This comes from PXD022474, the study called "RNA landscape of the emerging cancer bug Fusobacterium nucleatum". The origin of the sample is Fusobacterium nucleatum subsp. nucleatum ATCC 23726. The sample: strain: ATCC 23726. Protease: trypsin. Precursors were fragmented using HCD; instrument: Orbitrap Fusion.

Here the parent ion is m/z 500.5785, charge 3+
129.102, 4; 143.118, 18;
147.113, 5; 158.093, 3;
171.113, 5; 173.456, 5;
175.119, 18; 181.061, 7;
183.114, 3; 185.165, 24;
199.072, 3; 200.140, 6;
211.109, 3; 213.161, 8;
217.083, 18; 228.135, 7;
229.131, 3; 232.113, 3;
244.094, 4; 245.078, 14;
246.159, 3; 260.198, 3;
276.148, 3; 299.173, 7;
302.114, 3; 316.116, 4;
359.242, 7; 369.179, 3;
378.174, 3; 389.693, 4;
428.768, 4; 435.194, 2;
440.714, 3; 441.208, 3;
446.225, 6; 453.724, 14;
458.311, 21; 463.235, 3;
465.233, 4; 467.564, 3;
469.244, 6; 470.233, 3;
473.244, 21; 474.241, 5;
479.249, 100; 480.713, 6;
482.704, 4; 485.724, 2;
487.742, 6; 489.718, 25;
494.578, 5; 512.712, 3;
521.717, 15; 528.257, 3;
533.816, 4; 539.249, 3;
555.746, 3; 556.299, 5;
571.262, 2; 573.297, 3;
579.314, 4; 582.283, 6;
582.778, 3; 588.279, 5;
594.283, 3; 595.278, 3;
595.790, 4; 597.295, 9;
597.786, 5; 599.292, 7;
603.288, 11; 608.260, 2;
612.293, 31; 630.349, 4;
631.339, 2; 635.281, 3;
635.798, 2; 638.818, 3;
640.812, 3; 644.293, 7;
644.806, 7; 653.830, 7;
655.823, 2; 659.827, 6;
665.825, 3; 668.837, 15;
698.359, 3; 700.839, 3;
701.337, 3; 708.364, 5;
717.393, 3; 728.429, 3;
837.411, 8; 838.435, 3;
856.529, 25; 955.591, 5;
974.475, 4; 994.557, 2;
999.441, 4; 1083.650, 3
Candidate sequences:
#1 VILQSM[+15.9949]GSGDVLAR and a calcium ion in place of two protons (+37.947 Da), position not fixed by the fragments (40%)
#2 none of these (60%)
Precursor neutral mass: 1498.714 Da
Fragment ions: 158.09 y1-NH3; 175.12 y1; 185.17 a2; 213.16 b2; 229.13 y2-NH3; 246.16 y2; 359.24 y3; 378.17 y7(2+); 458.31 y4; 479.25 prec-CH4SO(3+); 494.58 prec-H2O(3+); 612.29 y12-CH4SO(2+); 635.28 y12-H2O(2+); 644.29 y12(2+); 668.84 y13-CH4SO(2+); 700.84 y13(2+); 701.34 y13(2+) M+1